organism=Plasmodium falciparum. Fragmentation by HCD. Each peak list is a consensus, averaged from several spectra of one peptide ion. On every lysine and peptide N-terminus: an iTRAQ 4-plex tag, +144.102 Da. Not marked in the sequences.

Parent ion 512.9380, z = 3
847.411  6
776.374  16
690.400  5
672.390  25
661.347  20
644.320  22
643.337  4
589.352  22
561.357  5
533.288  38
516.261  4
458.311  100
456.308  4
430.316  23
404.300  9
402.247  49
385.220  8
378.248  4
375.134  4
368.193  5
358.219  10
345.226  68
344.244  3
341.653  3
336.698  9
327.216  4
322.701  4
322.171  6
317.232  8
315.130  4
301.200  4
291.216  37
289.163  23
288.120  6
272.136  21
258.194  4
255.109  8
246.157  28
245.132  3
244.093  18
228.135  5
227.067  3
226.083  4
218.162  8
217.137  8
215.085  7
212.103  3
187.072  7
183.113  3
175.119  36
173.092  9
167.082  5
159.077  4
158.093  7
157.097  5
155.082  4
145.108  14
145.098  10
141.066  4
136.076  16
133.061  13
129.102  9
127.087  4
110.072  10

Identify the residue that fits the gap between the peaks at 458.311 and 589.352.
Difference 131.041, in line with methionine (M) (residue mass 131.040).

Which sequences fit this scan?
TVLMTADQMLNR (almost certain, 99%)

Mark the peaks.
175.119 is y1, 289.163 is y2, 402.247 is y3, 533.288 is y4, 661.347 is y5, 776.374 is y6, 847.411 is y7, 246.157 is b1, 345.226 is b2, 458.311 is b3, 589.352 is b4, 690.400 is b5, 158.093 is y1-NH3, 272.136 is y2-NH3, 385.220 is y3-NH3, 516.261 is y4-NH3, 644.320 is y5-NH3, 327.216 is b2-H2O, 672.390 is b5-H2O, 218.162 is a1, 317.232 is a2, 430.316 is a3, 561.357 is a4, 145.098 is internal TA-CO, 155.082 is internal TA-H2O, 159.077 is internal AD-CO, 173.092 is internal TA, 187.072 is internal AD, 217.137 is internal LM-CO, 228.135 is internal LN, 244.093 is internal DQ, 245.132 is internal LM, 288.120 is internal TAD, 315.130 is internal ADQ, 375.134 is internal DQM, 145.108 is cleaved tag

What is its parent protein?
Casein kinase I (CK1, Q8IHZ9), residues 104 to 115.

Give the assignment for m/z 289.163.
The ion y2 accounts for m/z 289.163: the last 2 residues (NR), charge 1+.